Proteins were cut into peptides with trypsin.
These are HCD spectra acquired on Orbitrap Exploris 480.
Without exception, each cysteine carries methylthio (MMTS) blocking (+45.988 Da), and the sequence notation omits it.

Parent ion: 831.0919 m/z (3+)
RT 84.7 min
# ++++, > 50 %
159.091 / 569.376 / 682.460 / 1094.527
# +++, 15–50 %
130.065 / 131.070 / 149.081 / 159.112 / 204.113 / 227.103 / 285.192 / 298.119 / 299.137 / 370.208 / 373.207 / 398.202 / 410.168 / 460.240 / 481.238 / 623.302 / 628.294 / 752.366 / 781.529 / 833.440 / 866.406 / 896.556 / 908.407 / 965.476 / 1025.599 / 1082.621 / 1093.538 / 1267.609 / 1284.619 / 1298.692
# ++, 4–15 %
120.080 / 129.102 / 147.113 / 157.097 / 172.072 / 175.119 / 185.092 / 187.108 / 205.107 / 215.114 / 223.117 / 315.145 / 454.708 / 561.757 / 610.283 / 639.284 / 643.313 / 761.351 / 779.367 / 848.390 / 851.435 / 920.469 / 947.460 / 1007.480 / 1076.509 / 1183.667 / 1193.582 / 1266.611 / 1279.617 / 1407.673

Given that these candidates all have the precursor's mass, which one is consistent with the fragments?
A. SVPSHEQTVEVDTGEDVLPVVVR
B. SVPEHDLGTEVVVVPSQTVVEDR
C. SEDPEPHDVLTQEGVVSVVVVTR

Final answer: A, SVPSHEQTVEVDTGEDVLPVVVR. Ion types: b and y; matched: 14 for A, 2 for B and 1 for C.

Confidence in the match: near certain, 99%
Fragment assignments: 175.119 -> y1 | 569.376 -> y5 | 285.192 -> y5++ | 682.460 -> y6 | 781.529 -> y7 | 896.556 -> y8 | 1025.599 -> y9 | 1082.621 -> y10 | 1183.667 -> y11 | 1298.692 -> y12 | 187.108 -> b2 | 866.406 -> b8 | 965.476 -> b9 | 1193.582 -> b11 | 848.390 -> b8-H2O | 947.460 -> b9-H2O | 1076.509 -> b10-H2O | 159.112 -> a2